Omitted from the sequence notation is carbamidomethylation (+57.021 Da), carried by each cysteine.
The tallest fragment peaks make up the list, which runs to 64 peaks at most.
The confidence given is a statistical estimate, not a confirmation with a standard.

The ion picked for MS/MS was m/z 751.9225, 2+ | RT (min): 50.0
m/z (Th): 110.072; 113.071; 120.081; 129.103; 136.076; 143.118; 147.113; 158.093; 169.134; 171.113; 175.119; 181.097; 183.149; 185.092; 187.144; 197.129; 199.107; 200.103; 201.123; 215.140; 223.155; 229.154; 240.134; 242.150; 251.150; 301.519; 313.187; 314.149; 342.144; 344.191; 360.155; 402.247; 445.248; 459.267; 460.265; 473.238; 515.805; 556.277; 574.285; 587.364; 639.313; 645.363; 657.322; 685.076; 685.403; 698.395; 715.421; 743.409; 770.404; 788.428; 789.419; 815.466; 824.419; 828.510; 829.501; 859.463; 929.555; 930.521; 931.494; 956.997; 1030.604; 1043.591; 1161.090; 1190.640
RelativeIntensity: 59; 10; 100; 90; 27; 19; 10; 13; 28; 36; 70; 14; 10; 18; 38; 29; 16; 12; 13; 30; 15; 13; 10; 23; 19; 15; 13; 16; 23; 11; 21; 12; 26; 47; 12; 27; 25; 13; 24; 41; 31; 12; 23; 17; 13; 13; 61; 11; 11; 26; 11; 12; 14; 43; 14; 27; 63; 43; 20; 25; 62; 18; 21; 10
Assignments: y1 (175.119), y3 (402.247), y4 (459.267), y5 (587.364), y6 (715.421), y7 (828.510), y8 (929.555), y9 (1030.604), y9++ (515.805), b3 (360.155), b4 (473.238), b5 (574.285), b7 (788.428), y1-NH3 (158.093), y6-NH3 (698.395), b3-H2O (342.144), b5-H2O (556.277), b6-H2O (657.322), b7-H2O (770.404), a2 (185.092), a4 (445.248), precursor-NH3++ (743.409), int(LT-CO) (187.144), int(LT-H2O) (197.129), int(LT) (215.140), int(LQ) (242.150), Imm-F (120.081)
Best match: [Gln->pyro-Glu]-QTFLTTLQKGQVR 0.99
Calculated mass: 1501.8253 Da
Error: +3.4 ppm
Explained intensity: 54%
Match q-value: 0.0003
Species: Streptomyces peucetius
Order not fixed by the main ion series: Q1-F3, Q11-V12

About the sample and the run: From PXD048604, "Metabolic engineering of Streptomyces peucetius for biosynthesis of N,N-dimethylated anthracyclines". Sample origin: Streptomyces peucetius subsp. caesius. Enzyme: trypsin. The instrument in this experiment was Q Exactive HF; ions were fragmented by HCD.